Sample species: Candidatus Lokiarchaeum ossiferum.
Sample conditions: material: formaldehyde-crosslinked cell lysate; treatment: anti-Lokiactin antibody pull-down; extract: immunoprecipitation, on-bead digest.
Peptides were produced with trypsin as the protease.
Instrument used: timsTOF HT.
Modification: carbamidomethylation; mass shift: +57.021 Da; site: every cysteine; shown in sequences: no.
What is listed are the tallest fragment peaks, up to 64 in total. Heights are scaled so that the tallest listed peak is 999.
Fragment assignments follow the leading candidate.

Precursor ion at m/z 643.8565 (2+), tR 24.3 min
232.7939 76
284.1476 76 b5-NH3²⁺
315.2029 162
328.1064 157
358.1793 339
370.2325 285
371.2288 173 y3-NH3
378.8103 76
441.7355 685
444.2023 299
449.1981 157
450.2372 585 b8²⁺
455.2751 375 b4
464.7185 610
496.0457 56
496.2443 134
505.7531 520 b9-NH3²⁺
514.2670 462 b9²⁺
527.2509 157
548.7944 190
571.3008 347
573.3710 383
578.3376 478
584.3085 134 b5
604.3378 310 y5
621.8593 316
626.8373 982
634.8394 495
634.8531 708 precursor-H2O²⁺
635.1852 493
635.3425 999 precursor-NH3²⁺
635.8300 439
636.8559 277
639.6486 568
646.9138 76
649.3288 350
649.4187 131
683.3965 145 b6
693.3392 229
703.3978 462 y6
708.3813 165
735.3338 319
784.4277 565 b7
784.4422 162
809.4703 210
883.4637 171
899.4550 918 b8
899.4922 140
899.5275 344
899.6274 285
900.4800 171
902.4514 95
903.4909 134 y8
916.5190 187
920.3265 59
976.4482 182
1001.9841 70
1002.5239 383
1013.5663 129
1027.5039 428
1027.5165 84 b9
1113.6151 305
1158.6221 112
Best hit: QRVAEVTDQIK
Certainty: very high, 99%
Modified residues: none
Precursor error: -0.4 ppm
Intensity explained: 34%
Bond coverage: 7 of 10
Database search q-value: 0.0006
Source protein: Chromosome partition protein Smc (NEF87_002546, A0ABY6HUL0)
Location: 86-96
Observed mass: 1285.698 Da
Residues whose order the peaks leave open: Q1-V3, I10-K11